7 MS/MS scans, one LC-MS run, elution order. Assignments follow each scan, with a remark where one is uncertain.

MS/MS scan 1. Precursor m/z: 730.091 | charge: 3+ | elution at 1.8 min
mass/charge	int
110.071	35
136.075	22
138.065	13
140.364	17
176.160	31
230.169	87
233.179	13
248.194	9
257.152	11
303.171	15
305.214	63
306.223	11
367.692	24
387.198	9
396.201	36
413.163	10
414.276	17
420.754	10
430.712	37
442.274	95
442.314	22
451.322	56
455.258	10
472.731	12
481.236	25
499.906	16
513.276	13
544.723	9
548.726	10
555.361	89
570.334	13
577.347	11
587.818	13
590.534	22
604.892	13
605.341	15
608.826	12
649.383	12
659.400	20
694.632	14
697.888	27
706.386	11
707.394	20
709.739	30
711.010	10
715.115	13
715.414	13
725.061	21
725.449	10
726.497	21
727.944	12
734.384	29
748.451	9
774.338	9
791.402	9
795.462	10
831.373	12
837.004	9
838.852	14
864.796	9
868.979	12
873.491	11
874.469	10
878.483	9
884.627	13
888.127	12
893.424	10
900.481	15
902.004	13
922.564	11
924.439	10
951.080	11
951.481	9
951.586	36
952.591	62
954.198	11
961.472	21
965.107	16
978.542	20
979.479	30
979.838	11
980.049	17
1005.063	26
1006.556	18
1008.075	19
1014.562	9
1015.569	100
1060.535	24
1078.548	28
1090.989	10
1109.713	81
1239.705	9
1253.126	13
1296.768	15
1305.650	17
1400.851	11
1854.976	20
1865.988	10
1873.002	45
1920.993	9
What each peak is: 451.322 -> y1 +K[+304.2071] | 442.314 -> y2(2+) +K[+304.2071] | 1109.713 -> y4 +PE | 555.361 -> y4(2+) | 604.892 -> y5(2+) +V | 873.491 -> y10(2+) | 442.274 -> b1 +[+304.2071]-H | 605.341 -> b2 +Y | 303.171 -> b2(2+) | 734.384 -> b3 +E | 367.692 -> b3(2+) | 791.402 -> b4 +G | 396.201 -> b4(2+) | 979.479 -> b6 +ST | 1078.548 -> b7 +V | 868.979 -> b10(2+) +PEK[+304.2071] | 387.198 -> b4-18(2+) | 430.712 -> b5-18(2+) | 961.472 -> b6-18 | 481.236 -> b6-18(2+) | 1060.535 -> b7-18 | 414.276 -> a1 | 577.347 -> a2 | 706.386 -> a3 | 951.481 -> a6 | 659.400 -> internal-PEK[+304.2071] | 110.071 -> Imm-H | 136.075 -> Imm-Y | 305.214 -> whole tag | 707.394 -> a3 13C
ID: [+304.2071]-HYEGSTVPEK[+304.2071]K[+304.2071] picked at isotope +1
Confidence in the match: 99%
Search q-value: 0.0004 | Protein's organism: Homo sapiens | Stretches of unproven order: S5-T6, P8-E9

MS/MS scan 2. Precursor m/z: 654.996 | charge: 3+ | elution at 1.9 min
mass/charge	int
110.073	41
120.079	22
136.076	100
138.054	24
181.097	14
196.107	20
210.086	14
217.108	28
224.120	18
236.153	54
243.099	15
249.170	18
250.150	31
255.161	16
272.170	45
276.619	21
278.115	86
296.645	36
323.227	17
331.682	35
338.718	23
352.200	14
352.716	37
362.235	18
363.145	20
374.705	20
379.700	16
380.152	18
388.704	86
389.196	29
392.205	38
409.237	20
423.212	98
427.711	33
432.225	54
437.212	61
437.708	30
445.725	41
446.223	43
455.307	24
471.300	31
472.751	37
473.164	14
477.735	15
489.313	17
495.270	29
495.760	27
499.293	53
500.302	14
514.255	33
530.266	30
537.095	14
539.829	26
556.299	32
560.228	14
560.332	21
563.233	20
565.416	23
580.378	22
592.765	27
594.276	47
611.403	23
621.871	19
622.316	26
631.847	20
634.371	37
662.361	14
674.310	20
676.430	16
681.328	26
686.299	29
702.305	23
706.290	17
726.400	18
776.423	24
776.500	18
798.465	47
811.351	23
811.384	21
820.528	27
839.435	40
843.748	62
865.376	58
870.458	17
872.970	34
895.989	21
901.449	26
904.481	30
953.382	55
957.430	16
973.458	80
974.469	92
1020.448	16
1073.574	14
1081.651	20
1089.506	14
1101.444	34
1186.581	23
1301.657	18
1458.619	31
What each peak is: 272.170 -> y2 +PR | 556.299 -> y4 +FH | 726.400 -> y6 +AV | 973.458 -> y8 +SC[+57.0215] | 1186.581 -> y10 +NV | 362.235 -> b1 +[+304.2071]-G | 499.293 -> b2 +H | 250.150 -> b2(2+) | 662.361 -> b3 +Y | 331.682 -> b3(2+) | 388.704 -> b4(2+) +N | 445.725 -> b5(2+) +N | 392.205 -> y3-17 | 379.700 -> b4-18(2+) | 437.212 -> b5-17(2+) | 530.266 -> b7-17(2+) | 471.300 -> a2 | 634.371 -> a3 | 110.073 -> Imm-H | 120.079 -> Imm-F | 136.076 -> Imm-Y | 446.223 -> b5(2+) 13C | 974.469 -> y8 13C
ID: [+304.2071]-GHYNNVSC[+57.0215]AVFHPR picked at isotope +1
Confidence in the match: 99%
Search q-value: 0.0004 | Protein's organism: Homo sapiens | Stretches of unproven order: S7-C8, A9-V10, F11-H12, P13-R14

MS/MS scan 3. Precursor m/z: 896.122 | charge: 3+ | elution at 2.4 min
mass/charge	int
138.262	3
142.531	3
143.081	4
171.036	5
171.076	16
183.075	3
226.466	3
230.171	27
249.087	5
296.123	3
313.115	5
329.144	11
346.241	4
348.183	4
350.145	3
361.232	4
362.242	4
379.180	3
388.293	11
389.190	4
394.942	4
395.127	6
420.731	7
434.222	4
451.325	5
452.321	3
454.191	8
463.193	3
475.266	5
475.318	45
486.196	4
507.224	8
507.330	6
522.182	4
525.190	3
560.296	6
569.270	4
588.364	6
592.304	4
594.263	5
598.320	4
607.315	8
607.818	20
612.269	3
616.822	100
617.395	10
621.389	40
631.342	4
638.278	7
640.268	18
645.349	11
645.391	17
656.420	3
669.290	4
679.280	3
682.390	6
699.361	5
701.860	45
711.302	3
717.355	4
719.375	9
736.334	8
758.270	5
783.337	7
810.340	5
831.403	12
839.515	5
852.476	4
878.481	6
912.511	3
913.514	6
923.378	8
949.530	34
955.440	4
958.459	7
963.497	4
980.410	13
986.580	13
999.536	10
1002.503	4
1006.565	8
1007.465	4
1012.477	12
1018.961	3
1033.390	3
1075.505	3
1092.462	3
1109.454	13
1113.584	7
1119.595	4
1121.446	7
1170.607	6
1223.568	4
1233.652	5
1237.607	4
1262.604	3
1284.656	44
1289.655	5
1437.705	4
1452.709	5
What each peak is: 451.325 -> y1 +K[+304.2071] | 621.389 -> y3 +P[+15.9949]G | 852.476 -> y6 +SGS | 949.530 -> y7 +P | 475.266 -> y7(2+) | 1006.565 -> y8 +G | 1119.595 -> y9 +P[+15.9949] | 560.296 -> y9(2+) | 616.822 -> y10(2+) +P[+15.9949] | 1289.655 -> y11 +G | 645.349 -> y11(2+) | 701.860 -> y12(2+) +P[+15.9949] | 362.242 -> b1 +[+304.2071]-G | 475.318 -> b2 +L | 588.364 -> b3 +P[+15.9949] | 645.391 -> b4 +G | 912.511 -> b7 +PP[+15.9949]G | 999.536 -> b8 +S | 1113.584 -> b9 +N | 1170.607 -> b10 +G | 1284.656 -> b11 +N | 607.818 -> y10-18(2+) | 1012.477 -> y19-18(2+) | 1437.705 -> b13-17 | 617.395 -> a4 | 143.081 -> internal-P[+15.9949]G-28 | 171.076 -> internal-P[+15.9949]G | 329.144 -> internal-PSGS | 454.191 -> internal-P[+15.9949]GP[+15.9949]P[+15.9949]G
ID: [+304.2071]-GLP[+15.9949]GPP[+15.9949]GSNGNP[+15.9949]GP[+15.9949]P[+15.9949]GPSGSP[+15.9949]GK[+304.2071]
Confidence in the match: 70%
Other candidates: [+304.2071]-GLP[+15.9949]GP[+15.9949]PGSNGNP[+15.9949]GP[+15.9949]P[+15.9949]GPSGSP[+15.9949]GK[+304.2071] - 5%

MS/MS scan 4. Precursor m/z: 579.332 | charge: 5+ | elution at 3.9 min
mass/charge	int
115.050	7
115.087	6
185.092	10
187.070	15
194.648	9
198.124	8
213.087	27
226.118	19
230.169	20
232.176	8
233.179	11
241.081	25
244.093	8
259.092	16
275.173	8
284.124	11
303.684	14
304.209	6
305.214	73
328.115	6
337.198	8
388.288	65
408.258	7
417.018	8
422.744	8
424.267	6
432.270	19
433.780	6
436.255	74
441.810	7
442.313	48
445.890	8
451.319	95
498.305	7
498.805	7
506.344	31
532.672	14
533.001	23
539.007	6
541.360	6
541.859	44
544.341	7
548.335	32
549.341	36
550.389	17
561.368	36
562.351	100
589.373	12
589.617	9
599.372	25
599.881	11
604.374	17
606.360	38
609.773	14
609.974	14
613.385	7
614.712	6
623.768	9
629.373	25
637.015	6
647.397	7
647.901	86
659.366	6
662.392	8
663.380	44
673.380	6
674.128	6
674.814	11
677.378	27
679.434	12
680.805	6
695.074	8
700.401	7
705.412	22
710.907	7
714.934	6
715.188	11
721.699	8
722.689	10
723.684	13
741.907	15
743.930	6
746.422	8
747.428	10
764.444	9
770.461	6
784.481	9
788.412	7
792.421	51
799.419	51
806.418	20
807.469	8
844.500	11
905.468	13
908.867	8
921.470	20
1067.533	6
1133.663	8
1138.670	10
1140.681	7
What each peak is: 451.319 -> y1 +K[+304.2071] | 442.313 -> y2(2+) +K[+304.2071] | 506.344 -> y3(2+) +Q | 541.859 -> y4(2+) +A | 599.372 -> y5(2+) +D | 647.901 -> y6(2+) +P | 432.270 -> y6(3+) | 705.412 -> y7(2+) +D | 614.712 -> y8(3+) +K[+304.2071] | 436.255 -> b1 +[+304.2071]-M | 549.341 -> b2 +L | 606.360 -> b3 +G | 663.380 -> b4 +G | 792.421 -> b5 +E | 921.470 -> b6 +E | 741.907 -> b8(2+) +EK[+304.2071] | 799.419 -> b9(2+) +D | 905.468 -> b11(2+) +PD | 408.258 -> a1 | 244.093 -> internal-GGE | 284.124 -> internal-PDA | 328.115 -> internal-DPD | 659.366 -> internal-EK[+304.2071]D-18 | 677.378 -> internal-EK[+304.2071]D | 747.428 -> internal-DAQK[+304.2071] | 806.418 -> internal-EEK[+304.2071]D | 305.214 -> whole tag
ID: [+304.2071]-MLGGEEEK[+304.2071]DPDAQK[+304.2071]K[+304.2071] picked at isotope +1
Confidence in the match: 99%
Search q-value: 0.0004 | Protein's organism: Homo sapiens | Stretches of unproven order: none

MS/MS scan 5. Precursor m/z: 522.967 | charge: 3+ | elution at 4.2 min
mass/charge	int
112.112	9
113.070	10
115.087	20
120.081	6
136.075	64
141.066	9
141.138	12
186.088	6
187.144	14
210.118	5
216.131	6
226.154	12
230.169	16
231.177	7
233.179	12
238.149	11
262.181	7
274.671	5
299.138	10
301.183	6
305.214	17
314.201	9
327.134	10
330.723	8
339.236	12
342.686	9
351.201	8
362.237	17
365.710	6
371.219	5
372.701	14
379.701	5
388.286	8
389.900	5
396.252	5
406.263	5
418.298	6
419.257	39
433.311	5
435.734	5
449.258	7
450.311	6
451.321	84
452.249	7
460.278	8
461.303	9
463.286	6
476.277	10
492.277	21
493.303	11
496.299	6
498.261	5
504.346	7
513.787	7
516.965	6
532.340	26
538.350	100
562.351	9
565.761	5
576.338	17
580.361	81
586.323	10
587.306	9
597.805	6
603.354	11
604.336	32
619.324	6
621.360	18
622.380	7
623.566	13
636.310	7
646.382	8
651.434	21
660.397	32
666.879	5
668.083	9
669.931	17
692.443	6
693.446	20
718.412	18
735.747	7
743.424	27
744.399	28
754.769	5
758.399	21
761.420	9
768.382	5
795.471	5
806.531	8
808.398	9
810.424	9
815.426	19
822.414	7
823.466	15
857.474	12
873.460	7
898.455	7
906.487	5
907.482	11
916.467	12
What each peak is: 451.321 -> y1 +K[+304.2071] | 580.361 -> y2 +E | 743.424 -> y3 +Y | 906.487 -> y4 +Y | 419.257 -> b1 +[+304.2071]-N | 532.340 -> b2 +I | 660.397 -> b3 +Q | 823.466 -> b4 +Y | 433.311 -> y1-18 | 562.351 -> y2-18 | 504.346 -> a2 | 795.471 -> a4 | 136.075 -> Imm-Y | 305.214 -> whole tag
ID: [+304.2071]-NIQYYEK[+304.2071] picked at isotope +1
Confidence in the match: 99%
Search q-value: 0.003 | Protein's organism: Homo sapiens | Stretches of unproven order: none

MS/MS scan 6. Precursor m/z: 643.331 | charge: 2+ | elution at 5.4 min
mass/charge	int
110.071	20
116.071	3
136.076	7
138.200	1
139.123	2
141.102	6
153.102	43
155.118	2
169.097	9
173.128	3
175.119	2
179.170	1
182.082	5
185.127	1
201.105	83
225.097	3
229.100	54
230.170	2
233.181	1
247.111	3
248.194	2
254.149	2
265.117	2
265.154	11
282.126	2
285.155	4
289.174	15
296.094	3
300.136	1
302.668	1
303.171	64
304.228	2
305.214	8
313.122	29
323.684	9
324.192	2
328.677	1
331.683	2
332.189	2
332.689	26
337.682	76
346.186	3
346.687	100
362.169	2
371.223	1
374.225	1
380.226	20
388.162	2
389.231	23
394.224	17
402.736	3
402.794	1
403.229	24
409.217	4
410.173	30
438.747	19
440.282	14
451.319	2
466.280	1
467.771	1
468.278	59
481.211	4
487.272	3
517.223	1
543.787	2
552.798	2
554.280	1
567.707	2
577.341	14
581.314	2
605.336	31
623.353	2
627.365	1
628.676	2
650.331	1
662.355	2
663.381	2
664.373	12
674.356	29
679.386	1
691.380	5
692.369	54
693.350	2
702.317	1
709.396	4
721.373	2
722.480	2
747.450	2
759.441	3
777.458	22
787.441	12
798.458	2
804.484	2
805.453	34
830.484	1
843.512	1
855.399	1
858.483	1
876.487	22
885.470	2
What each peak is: 182.082 -> y1 +Y | 313.122 -> y2 +M | 410.173 -> y3 +P | 481.211 -> y4 +A | 468.278 -> b1 +[+304.2071]-Y | 605.336 -> b2 +H | 692.369 -> b3 +S | 805.453 -> b4 +L | 403.229 -> b4(2+) | 876.487 -> b5 +A | 438.747 -> b5(2+) | 487.272 -> b6(2+) +P | 552.798 -> b7(2+) +M | 674.356 -> b3-18 | 787.441 -> b4-18 | 394.224 -> b4-18(2+) | 858.483 -> b5-18 | 543.787 -> b7-18(2+) | 440.282 -> a1 | 577.341 -> a2 | 664.373 -> a3 | 777.458 -> a4 | 300.136 -> internal-APM | 409.217 -> internal-HSLA | 110.071 -> Imm-H | 136.076 -> Imm-Y | 305.214 -> whole tag
ID: [+304.2071]-YHSLAPMY
Confidence in the match: 99%
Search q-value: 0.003 | Stretches of unproven order: none

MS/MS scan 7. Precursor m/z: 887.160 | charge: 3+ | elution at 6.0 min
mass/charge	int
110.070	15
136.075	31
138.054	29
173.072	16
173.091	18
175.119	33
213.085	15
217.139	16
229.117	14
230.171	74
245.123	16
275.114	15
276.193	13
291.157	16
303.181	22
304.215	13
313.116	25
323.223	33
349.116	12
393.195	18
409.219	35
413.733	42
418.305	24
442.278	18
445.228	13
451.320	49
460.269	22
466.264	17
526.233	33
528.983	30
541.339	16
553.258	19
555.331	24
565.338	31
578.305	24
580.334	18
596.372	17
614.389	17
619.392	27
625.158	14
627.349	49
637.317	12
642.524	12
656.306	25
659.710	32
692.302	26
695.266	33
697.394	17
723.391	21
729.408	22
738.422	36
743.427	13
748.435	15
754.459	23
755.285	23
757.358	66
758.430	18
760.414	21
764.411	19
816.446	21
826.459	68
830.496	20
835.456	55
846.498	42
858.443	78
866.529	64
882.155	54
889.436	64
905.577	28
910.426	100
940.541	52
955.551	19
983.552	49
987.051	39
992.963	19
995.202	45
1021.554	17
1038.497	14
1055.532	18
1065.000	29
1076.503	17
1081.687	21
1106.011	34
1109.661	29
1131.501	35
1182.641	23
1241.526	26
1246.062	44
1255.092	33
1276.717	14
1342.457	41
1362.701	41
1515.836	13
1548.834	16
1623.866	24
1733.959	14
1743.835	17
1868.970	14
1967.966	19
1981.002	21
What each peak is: 451.320 -> y1 +K[+304.2071] | 614.389 -> y2 +Y | 729.408 -> y3 +D | 826.459 -> y4 +P | 413.733 -> y4(2+) | 1055.532 -> y6 +DN | 1109.661 -> b4 | 555.331 -> b4(2+) | 596.372 -> y2-18 | 1038.497 -> y6-17 | 983.552 -> y11-17(2+) | 136.075 -> Imm-Y
ID: [+304.2071]-GEWK[+304.2071]PRQ[+0.9840]IDNPDYK[+304.2071]
Confidence in the match: 35%
Other candidates: [+304.2071]-GEWK[+304.2071]PRQIDN[+0.9840]PDYK[+304.2071] - 15%; [+304.2071]-GEWK[+304.2071]PRQIDNPDYK[+304.2071] picked at isotope +1 - 5%

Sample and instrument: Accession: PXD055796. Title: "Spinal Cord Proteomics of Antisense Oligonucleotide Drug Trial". Sampled organism(s): Homo sapiens. Post-mortem spinal cord tissue from C9orf72 ALS patients treated with the antisense oligonucleotide BIIB078, untreated C9orf72 ALS cases and controls was profiled by global proteomics to assess target engagement and proteome changes. Samples were TMT-multiplexed in two batches, each fractionated offline by high-pH reversed-phase chromatography. For digestion, trypsin was used. Instrument: Orbitrap Astral (fragmentation by HCD).